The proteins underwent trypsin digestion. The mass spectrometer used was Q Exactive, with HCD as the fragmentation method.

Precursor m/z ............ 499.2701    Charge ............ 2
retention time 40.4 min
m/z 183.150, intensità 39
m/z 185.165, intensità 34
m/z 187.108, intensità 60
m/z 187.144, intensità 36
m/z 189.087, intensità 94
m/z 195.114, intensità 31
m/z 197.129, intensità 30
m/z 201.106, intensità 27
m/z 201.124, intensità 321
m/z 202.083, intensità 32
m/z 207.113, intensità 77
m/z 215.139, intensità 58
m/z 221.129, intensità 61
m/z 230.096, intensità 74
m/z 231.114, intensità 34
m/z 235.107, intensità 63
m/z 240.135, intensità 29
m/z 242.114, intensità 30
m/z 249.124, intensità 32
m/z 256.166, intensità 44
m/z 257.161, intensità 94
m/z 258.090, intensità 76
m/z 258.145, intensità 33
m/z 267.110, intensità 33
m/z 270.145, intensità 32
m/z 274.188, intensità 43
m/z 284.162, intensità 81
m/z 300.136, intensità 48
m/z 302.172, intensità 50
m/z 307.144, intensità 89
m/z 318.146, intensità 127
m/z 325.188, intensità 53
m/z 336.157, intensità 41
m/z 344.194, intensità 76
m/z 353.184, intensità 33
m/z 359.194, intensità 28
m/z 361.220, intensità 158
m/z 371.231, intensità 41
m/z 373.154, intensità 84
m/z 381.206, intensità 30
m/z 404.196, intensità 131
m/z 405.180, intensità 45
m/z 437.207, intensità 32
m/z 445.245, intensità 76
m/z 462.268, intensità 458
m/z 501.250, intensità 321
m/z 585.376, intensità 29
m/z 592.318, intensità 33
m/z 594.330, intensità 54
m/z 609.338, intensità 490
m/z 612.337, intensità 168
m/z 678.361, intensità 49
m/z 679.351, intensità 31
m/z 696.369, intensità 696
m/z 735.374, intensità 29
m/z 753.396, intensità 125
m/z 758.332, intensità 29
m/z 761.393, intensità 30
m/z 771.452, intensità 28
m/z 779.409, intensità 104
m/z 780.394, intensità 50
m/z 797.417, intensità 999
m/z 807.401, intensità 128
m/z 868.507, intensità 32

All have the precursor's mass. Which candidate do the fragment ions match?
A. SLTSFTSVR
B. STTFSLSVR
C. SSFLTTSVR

Candidate A. In terms of matched b and y ions, the counts are 8 for A, 4 for B and 3 for C.

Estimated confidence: high, 99%
Annotated peaks:
187.108,internal SV
187.144,internal LT-CO
189.087,internal TS
197.129,internal LT-H2O
201.124,b2
207.113,internal SF-CO
215.139,internal LT
221.129,internal FT-CO
231.114,internal FT-H2O
235.107,internal SF
249.124,internal FT
257.161,y2-NH3
274.188,y2
284.162,b3-H2O
302.172,b3
318.146,internal TSF-H2O
336.157,internal TSF
344.194,y3-NH3
361.220,y3
437.207,internal TSFT
445.245,y4-NH3
462.268,y4
609.338,y5
678.361,y6-H2O
696.369,y6
779.409,y7-H2O
780.394,y7-NH3
797.417,y7